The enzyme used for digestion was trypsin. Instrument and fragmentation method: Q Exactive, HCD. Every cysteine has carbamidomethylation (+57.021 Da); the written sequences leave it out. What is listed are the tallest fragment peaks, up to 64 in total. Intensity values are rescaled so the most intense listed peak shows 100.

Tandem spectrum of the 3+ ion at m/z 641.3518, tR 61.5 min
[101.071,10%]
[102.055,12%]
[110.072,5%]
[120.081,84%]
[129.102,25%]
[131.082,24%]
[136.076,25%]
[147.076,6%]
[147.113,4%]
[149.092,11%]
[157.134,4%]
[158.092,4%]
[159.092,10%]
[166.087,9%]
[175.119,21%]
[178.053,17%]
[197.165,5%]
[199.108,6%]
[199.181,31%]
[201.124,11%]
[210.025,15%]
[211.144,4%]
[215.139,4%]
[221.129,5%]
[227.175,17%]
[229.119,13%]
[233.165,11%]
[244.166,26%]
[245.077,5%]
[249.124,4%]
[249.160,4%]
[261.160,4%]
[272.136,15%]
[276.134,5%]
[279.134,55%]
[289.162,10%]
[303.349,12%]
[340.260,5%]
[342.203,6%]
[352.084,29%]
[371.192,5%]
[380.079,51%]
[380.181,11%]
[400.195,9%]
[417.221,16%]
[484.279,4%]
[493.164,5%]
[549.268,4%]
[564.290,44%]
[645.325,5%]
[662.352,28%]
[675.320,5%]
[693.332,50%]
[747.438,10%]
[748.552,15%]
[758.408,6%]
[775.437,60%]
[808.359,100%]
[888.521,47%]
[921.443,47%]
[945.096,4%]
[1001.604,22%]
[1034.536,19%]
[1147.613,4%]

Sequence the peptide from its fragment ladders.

The precursor at m/z 641.3518, charge 3+, has a neutral mass of 1921.034 Da.

In the y series, reading runs from the C-terminus and begins at water plus a proton (19.018):
y1 175.119: +156.101 = R
y2 289.162: +114.043 = N
y3 417.221: +128.059 = Q
y4 564.290: +147.069 = F
y5 693.332: +129.042 = E
y6 808.359: +115.027 = D
y7 921.443: +113.084 = L/I
y8 1034.536: +113.093 = L/I
y9 1147.613: +113.077 = L/I
The gap from the last y ion to the whole peptide (MH+) is 774.43, which corresponds to a gap of unknown composition

With a proton (1.007) as the starting point, the b ladder from the N-terminus reads:
b? 549.268: +548.261 = a gap of unknown composition
b? 662.352: +113.084 = L/I
b? 775.437: +113.085 = L/I
b? 888.521: +113.084 = L/I
b? 1001.604: +113.083 = L/I

Combined: [548.261 Da]LLLLLDEFQNR. These steps give only the mass of each gap. Read L as L or I.

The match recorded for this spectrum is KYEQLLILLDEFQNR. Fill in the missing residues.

The gap of 548.261 is KYEQ, calculated 548.259.
Its calculated mass is 1921.031 Da, and the precursor gives 1921.034.

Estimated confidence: 0.99
Marked peaks: 175.12 [y1], 289.16 [y2], 417.22 [y3], 564.29 [y4], 693.33 [y5], 808.36 [y6], 921.44 [y7], 1034.54 [y8], 1147.61 [y9], 549.27 [b4], 662.35 [b5], 775.44 [b6], 888.52 [b7], 1001.60 [b8], 158.09 [y1-NH3], 272.14 [y2-NH3], 400.20 [y3-NH3], 675.32 [y5-H2O], 645.33 [b5-NH3], 758.41 [b6-NH3], 747.44 [a6], 199.18 [int LL-CO], 201.12 [int LD-CO], 227.18 [int LL], 229.12 [int LD], 245.08 [int DE], 276.13 [int FQ], 340.26 [int LLI], 342.20 [int LLD], 371.19 [int EQL], 484.28 [int EQLL], 101.07 [imm Q], 102.06 [imm E], 120.08 [imm F], 136.08 [imm Y]